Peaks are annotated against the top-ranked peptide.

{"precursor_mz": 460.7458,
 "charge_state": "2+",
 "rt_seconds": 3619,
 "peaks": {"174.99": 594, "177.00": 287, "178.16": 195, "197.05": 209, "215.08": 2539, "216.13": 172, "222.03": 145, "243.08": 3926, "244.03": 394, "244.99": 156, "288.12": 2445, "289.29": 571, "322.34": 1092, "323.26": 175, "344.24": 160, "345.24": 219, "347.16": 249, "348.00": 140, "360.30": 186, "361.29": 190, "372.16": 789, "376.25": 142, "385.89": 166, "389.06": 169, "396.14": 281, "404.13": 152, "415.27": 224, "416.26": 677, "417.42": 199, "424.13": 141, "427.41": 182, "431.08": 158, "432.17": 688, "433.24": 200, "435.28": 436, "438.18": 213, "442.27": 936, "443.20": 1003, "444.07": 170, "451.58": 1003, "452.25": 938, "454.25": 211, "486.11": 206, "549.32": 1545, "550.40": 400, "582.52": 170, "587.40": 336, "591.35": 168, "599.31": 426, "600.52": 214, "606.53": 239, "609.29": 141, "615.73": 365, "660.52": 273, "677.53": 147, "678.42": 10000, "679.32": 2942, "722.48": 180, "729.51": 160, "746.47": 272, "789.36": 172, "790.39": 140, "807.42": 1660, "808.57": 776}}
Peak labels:
174.99 → y1
215.08 → a2
243.08 → b2
322.34 → y2
372.16 → b3
435.28 → y3
451.58 → precursor-H2O++
486.11 → b4
549.32 → y4
550.40 → y4 13C
599.31 → b5
678.42 → y5
679.32 → y5 13C
746.47 → b6
807.42 → y6
808.57 → y6 13C
Proposed peptide: IEENLFR (confident, 99%)
Chemical formula: C41H65N11O13; Theoretical neutral mass: 919.4763 Da; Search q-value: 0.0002; Precursor neutral mass: 919.477 Da; Residues the ladder does not order: none

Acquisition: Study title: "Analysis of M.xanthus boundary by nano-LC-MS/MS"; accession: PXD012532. Sample organism: Myxococcus xanthus DK 1622. Recorded for this sample: strain: DK1622; material: colony cells from interaction zone; medium: CTT agar (1.5%); pairing: wild type with wild type (non-boundary); genotype: wild type. Protease used: trypsin. MS instrument: LTQ Orbitrap Velos | fragmentation: CID. Fragment m/z values are accurate only to about 0.5.